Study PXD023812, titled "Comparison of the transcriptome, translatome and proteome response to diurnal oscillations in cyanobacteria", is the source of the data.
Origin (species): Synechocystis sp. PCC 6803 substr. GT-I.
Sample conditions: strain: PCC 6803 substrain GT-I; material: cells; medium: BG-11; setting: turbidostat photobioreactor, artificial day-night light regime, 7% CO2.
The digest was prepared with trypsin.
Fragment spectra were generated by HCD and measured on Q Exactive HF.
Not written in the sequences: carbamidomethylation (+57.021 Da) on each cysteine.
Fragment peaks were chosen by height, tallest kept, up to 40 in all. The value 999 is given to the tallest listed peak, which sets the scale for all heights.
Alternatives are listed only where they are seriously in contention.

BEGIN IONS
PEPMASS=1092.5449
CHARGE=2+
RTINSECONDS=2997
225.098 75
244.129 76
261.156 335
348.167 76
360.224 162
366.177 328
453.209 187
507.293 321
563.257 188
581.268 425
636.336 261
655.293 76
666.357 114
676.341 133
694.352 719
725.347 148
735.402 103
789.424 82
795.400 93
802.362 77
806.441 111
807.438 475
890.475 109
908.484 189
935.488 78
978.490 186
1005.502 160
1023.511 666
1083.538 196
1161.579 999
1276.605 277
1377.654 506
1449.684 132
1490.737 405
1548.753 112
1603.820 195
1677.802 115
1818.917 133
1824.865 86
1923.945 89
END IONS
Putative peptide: LDHSQLLTDPEEAVEFVNK [almost certain]
Monoisotopic mass: 2183.0746 Da; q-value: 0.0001; Protein's organism: Synechocystis sp.; Residues whose order the peaks leave open: L1-D2, P10-E11, N18-K19
Fragment annotation: 225.098: int(HS); 244.129: y2-NH3; 261.156: y2; 348.167: b3-H2O; 360.224: y3; 366.177: b3; 453.209: b4; 507.293: y4; 563.257: b5-H2O; 581.268: b5; 636.336: y5; 655.293: int(PEEAVE); 666.357: a6; 676.341: b6-H2O; 694.352: b6; 725.347: b13++; 735.402: y6; 789.424: b7-H2O; 806.441: y7; 807.438: b7; 890.475: b8-H2O; 908.484: b8; 935.488: y8; 978.490: y17++; 1005.502: b9-H2O; 1023.511: b9; 1083.538: prec-H2O++; 1161.579: y10; 1276.605: y11; 1377.654: y12; 1449.684: b13; 1490.737: y13; 1548.753: b14; 1603.820: y14; 1677.802: b15; 1818.917: y16; 1824.865: b16; 1923.945: b17